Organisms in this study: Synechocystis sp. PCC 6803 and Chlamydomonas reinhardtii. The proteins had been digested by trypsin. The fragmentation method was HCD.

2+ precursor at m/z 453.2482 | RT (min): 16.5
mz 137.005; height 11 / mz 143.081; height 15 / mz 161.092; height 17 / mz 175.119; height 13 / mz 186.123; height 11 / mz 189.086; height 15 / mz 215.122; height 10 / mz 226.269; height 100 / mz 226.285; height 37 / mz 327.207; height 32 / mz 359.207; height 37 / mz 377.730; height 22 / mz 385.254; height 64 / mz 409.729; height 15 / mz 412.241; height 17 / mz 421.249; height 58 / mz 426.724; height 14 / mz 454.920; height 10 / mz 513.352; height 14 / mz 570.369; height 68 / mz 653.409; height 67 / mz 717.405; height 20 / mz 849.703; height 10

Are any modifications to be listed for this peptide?
Yes, it carries oxidation on M3.

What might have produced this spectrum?
  STM[+15.9949]GKPIR, almost certain, 99%

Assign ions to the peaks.
175.119 is y1 | 385.254 is y3 | 513.352 is y4 | 570.369 is y5 | 717.405 is y6 | 359.207 is y6^2 | 409.729 is y7^2 | 189.086 is b2 | 653.409 is y6-CH4SO | 327.207 is y6-CH4SO^2 | 377.730 is y7-CH4SO^2 | 161.092 is a2 | 421.249 is p-CH4SO^2

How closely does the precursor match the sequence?
The calculated m/z is 453.2473, so the error is +2.0 ppm.